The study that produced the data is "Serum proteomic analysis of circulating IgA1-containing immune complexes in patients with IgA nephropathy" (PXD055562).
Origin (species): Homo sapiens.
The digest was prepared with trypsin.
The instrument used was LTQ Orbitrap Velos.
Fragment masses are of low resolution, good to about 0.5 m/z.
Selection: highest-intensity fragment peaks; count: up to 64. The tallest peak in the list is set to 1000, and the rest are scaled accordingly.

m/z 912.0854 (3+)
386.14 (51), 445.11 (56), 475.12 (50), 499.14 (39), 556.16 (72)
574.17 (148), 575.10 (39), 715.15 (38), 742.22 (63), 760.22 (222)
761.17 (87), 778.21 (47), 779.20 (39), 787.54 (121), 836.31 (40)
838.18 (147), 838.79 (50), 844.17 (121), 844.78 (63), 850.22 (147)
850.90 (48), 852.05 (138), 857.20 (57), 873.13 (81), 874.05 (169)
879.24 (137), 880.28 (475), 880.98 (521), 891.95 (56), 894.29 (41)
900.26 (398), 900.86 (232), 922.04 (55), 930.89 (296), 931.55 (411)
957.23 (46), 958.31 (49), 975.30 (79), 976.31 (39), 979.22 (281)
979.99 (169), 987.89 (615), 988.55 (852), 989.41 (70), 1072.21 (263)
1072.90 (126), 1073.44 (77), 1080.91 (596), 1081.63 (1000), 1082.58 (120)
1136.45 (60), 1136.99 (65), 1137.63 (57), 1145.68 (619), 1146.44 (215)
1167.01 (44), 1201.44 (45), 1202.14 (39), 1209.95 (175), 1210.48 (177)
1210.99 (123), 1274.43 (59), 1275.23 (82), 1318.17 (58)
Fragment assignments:
386.14 → y3
499.14 → y4
836.31 → y7
787.54 → y14^2
852.05 → y15^2
880.28 → y16^2
930.89 → y17^2
987.89 → y18^2
1080.91 → y19^2
1145.68 → y20^2
1210.48 → y21^2
1274.43 → y22^2
850.22 → y22^3
1318.17 → y23^2
879.24 → y23^3
445.11 → b4
574.17 → b5
760.22 → b6
874.05 → b7
975.30 → b8
556.16 → b5-H2O
742.22 → b6-H2O
857.20 → b7-NH3
957.23 → b8-H2O
958.31 → b8-NH3
575.10 → b5+i
761.17 → b6+i
976.31 → b8+i
Hits:
#1 VSEEEWNTGETYTCVVAHEALPNR, probability 99%
Mods: none
Formula: C117H176N32O42S
Mass error: +0.1 ppm
Intensity explained: 43%
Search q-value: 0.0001
Taxon: Homo sapiens
Termini: one end was not made by the enzyme
Order not shown by the fragments: T11-A17, H18-A20, P22-R24